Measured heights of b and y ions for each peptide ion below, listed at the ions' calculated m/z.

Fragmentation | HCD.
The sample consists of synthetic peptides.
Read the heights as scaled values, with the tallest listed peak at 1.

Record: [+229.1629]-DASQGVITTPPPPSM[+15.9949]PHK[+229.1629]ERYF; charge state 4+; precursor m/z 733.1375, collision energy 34
<pre>
mz[243.129]=0.01 y3^2
mz[416.234]=0.07 b2
mz[485.251]=0.09 y3
mz[503.266]=0.11 b3
mz[512.933]=0.02 y10^3
mz[545.283]=0.11 y11^3
mz[577.634]=0.08 y12^3
mz[603.335]=0.08 y7^2
mz[609.985]=0.06 y13^3
mz[614.293]=0.02 y4
mz[631.325]=0.19 b4
mz[688.346]=1.00 b5
mz[720.369]=0.01 y9^2
mz[768.895]=0.07 y10^2
mz[787.415]=0.81 b6
mz[817.422]=0.26 y11^2
mz[865.948]=0.16 y12^2
mz[900.499]=0.14 b7
mz[914.474]=0.16 y13^2
mz[971.551]=0.02 y5
mz[1001.547]=0.03 b8
mz[1102.594]=0.02 b9
mz[1205.663]=0.05 y7
mz[1633.836]=0.02 y11
</pre>

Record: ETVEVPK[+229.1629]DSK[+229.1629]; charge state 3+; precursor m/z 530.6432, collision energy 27
<pre>
mz[231.098]=0.02 b2
mz[330.166]=0.01 b3
mz[376.276]=0.02 y1
mz[459.209]=0.05 b4
mz[463.308]=0.02 y2
mz[516.826]=1.00 y5^2
mz[558.277]=0.02 b5
mz[566.361]=0.12 y6^2
mz[578.335]=0.02 y3
mz[630.882]=0.15 y7^2
mz[680.416]=0.08 y8^2
</pre>

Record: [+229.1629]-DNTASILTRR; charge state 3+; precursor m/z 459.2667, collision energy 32
<pre>
mz[166.114]=0.02 y2^2
mz[175.119]=1.00 y1
mz[216.638]=0.04 y3^2
mz[273.180]=0.16 y4^2
mz[329.722]=0.14 y5^2
mz[331.220]=0.05 y2
mz[345.197]=0.22 b1
mz[373.238]=0.19 y6^2
mz[408.756]=0.08 y7^2
mz[432.268]=0.35 y3
mz[516.301]=0.48 y9^2
mz[545.352]=0.39 y4
mz[560.288]=0.89 b3
mz[601.341]=0.39 b9^2
mz[631.325]=0.47 b4
mz[658.436]=0.09 y5
mz[718.357]=0.85 b5
mz[745.468]=0.17 y6
mz[831.441]=0.23 b6
mz[944.525]=0.07 b7
mz[1045.573]=0.04 b8
</pre>

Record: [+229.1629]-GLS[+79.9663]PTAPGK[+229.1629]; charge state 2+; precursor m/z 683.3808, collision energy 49
<pre>
mz[287.192]=1.00 b1
mz[376.276]=0.39 y1
mz[400.276]=0.40 b2
mz[433.297]=0.15 y2
mz[530.350]=0.96 y3
mz[601.387]=0.18 y4
mz[702.435]=0.02 y5
mz[799.488]=0.06 y6
</pre>

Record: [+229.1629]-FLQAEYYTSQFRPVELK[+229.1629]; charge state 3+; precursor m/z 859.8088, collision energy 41
<pre>
mz[376.276]=0.53 y1
mz[377.239]=1.00 b1
mz[407.765]=0.02 y5^2
mz[485.816]=0.02 y6^2
mz[489.360]=0.36 y2
mz[490.323]=0.50 b2
mz[559.350]=0.03 y7^2
mz[618.381]=0.79 b3
mz[623.379]=0.01 y8^2
mz[666.896]=0.04 y9^2
mz[689.418]=0.32 b4
mz[717.471]=0.09 y4
mz[798.951]=0.04 y11^2
mz[814.524]=0.63 y5
mz[818.461]=0.65 b5
mz[880.483]=0.08 y12^2
mz[882.451]=0.03 b12^2
mz[945.004]=0.05 y13^2
mz[970.625]=0.02 y6
mz[980.523]=0.10 y14^2
mz[981.524]=0.36 b6
mz[1044.552]=0.07 y15^2
mz[1045.033]=0.11 b15^2
mz[1101.094]=0.06 y16^2
mz[1101.575]=0.12 b16^2
mz[1144.588]=0.11 b7
mz[1245.635]=0.05 b8
mz[1332.784]=0.05 y9
mz[1433.831]=0.06 y10
mz[1460.726]=0.02 b10
mz[1596.895]=0.05 y11
mz[1759.958]=0.03 y12
mz[1889.001]=0.01 y13
mz[1960.017]=0.01 b14
</pre>

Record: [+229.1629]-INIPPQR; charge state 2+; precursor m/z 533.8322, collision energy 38
<pre>
mz[175.119]=0.63 y1
mz[343.254]=0.25 b1
mz[400.230]=0.05 y3
mz[457.297]=0.65 b2
mz[497.283]=0.47 y4
mz[570.381]=1.00 b3
mz[610.367]=0.07 y5
mz[667.434]=0.05 b4
mz[724.410]=0.37 y6
mz[892.545]=0.11 b6
</pre>

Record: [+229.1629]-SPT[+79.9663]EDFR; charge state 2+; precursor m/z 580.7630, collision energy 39
<pre>
mz[175.119]=0.17 y1
mz[317.202]=0.20 b1
mz[322.187]=1.00 y2
mz[437.214]=0.03 y3
mz[566.257]=0.02 y4
</pre>

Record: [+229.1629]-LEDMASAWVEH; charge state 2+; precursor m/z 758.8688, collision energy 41
<pre>
mz[156.077]=1.00 y1
mz[285.119]=0.16 y2
mz[343.254]=0.13 b1
mz[384.188]=0.05 y3
mz[472.297]=0.11 b2
mz[570.267]=0.01 y4
mz[587.324]=0.61 b3
mz[718.364]=0.30 b4
mz[789.401]=0.32 b5
mz[876.433]=0.46 b6
mz[947.471]=0.44 b7
mz[1133.550]=0.07 b8
mz[1232.618]=0.02 b9
</pre>

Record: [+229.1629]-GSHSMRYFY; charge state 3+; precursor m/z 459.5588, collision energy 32
<pre>
mz[182.081]=0.34 y1
mz[256.145]=0.26 b3^2
mz[287.192]=0.10 b1
mz[299.661]=0.15 b4^2
mz[374.224]=0.48 b2
mz[443.232]=0.39 b6^2
mz[511.283]=0.22 b3
mz[524.763]=0.24 b7^2
mz[598.298]=0.19 b8^2
mz[648.314]=0.12 y4
mz[779.354]=0.40 y5
mz[866.387]=1.00 y6
</pre>

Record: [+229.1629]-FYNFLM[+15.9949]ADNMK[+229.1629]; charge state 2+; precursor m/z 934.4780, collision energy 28
<pre>
mz[376.276]=0.35 y1
mz[377.239]=0.44 b1
mz[507.316]=0.15 y2
mz[540.302]=0.33 b2
mz[621.359]=1.00 y3
mz[654.345]=0.21 b3
mz[736.386]=0.19 y4
mz[801.413]=0.29 b4
mz[807.423]=0.22 y5
mz[914.497]=0.37 b5
mz[954.459]=0.21 y6
mz[1067.543]=0.13 y7
mz[1132.570]=0.12 b7
mz[1214.611]=0.10 y8
mz[1247.597]=0.38 b8
mz[1328.654]=0.16 y9
mz[1492.680]=0.11 b10
</pre>

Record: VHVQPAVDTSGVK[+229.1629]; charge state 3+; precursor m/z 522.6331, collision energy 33
<pre>
mz[237.135]=0.27 b2
mz[281.161]=0.20 b5^2
mz[316.679]=0.11 b6^2
mz[336.203]=0.18 b3
mz[366.214]=0.05 b7^2
mz[376.276]=1.00 y1
mz[464.262]=0.54 b4
mz[474.251]=0.04 b9^2
mz[475.344]=0.31 y2
mz[532.366]=0.74 y3
mz[619.398]=0.37 y4
mz[632.352]=0.34 b6
mz[720.445]=0.09 y5
mz[731.420]=0.19 b7
mz[835.472]=0.11 y6
mz[846.447]=0.16 b8
mz[1091.548]=0.10 b11
</pre>

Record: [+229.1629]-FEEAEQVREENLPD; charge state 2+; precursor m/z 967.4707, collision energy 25
<pre>
mz[231.098]=0.29 y2
mz[738.862]=0.14 b10^2
mz[795.883]=0.29 b11^2
mz[852.426]=1.00 b12^2
</pre>